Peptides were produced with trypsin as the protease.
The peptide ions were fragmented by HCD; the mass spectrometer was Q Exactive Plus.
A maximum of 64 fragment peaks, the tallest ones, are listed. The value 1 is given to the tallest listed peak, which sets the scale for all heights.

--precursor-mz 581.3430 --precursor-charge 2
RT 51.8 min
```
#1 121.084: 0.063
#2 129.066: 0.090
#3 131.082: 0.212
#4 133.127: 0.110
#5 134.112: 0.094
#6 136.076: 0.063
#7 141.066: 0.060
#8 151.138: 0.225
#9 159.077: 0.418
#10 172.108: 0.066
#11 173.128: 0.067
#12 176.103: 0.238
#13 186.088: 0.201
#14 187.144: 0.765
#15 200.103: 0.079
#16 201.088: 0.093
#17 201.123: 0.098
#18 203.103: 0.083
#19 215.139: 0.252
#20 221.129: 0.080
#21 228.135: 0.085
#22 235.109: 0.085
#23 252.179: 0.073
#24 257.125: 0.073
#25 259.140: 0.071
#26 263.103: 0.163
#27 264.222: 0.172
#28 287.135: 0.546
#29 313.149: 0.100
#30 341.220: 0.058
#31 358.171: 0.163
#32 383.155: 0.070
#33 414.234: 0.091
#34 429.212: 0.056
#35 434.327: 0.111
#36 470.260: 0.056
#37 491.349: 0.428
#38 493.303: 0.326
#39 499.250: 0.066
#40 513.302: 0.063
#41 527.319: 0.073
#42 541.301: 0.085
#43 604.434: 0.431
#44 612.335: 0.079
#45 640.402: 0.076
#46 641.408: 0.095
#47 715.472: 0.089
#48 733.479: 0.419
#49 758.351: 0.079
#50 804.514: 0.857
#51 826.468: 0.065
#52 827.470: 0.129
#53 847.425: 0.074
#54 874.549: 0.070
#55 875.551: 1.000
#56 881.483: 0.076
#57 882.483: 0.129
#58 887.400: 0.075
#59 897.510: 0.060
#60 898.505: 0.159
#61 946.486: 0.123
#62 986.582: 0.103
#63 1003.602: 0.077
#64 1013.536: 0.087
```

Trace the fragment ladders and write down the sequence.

The 2+ precursor at m/z 581.3430 corresponds to a neutral mass of 1160.671 Da.

The y series goes from the C-terminus, and its starting value is water plus a proton (19.018):
y1 151.138: +132.120 = K(+4.03)
y2 264.222: +113.084 = L/I
y4 434.327: +170.105 = possibly A + V, or G + L/I (order not shown)
y5 491.349: +57.022 = G
y6 604.434: +113.085 = L/I
y7 733.479: +129.045 = E
y8 804.514: +71.035 = A
y9 875.551: +71.037 = A
y10 1003.602: +128.051 = Q
Delta (MH+ - last y): 158.08 = possibly A + S, or G + T (order not shown)

Take a proton (1.007) as the start and read the b series from the N-terminus:
b2 159.077: +158.070 = possibly A + S, or G + T (order not shown)
b3 287.135: +128.058 = Q
b4 358.171: +71.036 = A
b5 429.212: +71.041 = A

What the steps support is [158.070]QAAELG[170.105]LK[Label:2H(4)]; they leave the rest open. Mass does not tell L from I, so L stands for either.

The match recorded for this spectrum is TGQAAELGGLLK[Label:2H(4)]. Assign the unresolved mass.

158.070 = TG (calculated 158.069)
170.105 = GL (calculated 170.106)
Calculated mass 1160.670 Da; observed 1160.671 Da.

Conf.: 99%
Labelled peaks: {"a2+": 131.08, "y1-H2O+": 133.13, "y1-NH3+": 134.11, "b2-H2O+": 141.07, "y1+": 151.14, "b2+": 159.08, "internal QA-CO": 172.11, "internal GQ": 186.09, "internal QA": 200.10, "internal AE": 201.09, "internal LGG": 228.14, "internal GQA": 257.13, "a3+": 259.14, "y2+": 264.22, "b3+": 287.14, "internal LGGL": 341.22, "b4+": 358.17, "b5+": 429.21, "y4+": 434.33, "y5+": 491.35, "y10-H2O++": 493.30, "y6+": 604.43, "y7-H2O+": 715.47, "y7+": 733.48, "y8+": 804.51, "y9+": 875.55, "y10-NH3+": 986.58, "y10+": 1003.60}